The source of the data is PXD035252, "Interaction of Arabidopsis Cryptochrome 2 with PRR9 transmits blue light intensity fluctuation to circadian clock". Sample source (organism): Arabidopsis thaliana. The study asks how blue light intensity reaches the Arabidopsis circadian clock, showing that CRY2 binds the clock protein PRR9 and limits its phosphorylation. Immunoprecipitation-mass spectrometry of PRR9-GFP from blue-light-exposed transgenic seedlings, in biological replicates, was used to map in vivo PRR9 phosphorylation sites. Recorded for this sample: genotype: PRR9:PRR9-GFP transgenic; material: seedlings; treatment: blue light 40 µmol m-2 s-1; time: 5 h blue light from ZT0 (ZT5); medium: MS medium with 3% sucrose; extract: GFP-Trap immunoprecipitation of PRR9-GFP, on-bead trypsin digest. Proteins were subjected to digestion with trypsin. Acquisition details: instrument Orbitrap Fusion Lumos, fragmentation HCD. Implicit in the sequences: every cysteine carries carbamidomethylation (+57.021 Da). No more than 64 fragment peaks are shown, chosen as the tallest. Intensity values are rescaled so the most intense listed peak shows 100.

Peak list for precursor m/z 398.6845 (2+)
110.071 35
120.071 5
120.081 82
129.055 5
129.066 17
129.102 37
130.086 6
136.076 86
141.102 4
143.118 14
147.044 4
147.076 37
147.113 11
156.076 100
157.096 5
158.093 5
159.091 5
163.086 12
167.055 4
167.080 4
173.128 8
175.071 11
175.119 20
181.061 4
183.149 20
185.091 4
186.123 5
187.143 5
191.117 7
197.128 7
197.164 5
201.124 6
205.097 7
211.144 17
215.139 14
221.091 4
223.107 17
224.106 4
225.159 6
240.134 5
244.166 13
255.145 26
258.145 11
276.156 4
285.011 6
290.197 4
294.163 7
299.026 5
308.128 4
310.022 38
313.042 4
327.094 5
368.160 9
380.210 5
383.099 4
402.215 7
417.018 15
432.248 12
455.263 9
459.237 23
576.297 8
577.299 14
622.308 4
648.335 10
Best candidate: SSYGFVH
Certainty: 95%
Mods: none | Chemical formula: C37H49N9O11 | Calculated mass: 795.3552 Da | Error: -0.9 ppm | Explained intensity: 48% | Bond coverage: 5 of 6 | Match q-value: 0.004 | Measured neutral mass: 795.354 Da
Identified fragments:
156.08  y1
136.08  immonium Y
120.08  immonium F
147.08  a2
110.07  immonium H
255.15  y2
459.24  y4
175.07  b2
368.16  int YGF
402.22  y3
205.10  int GF
622.31  y5
221.09  int YG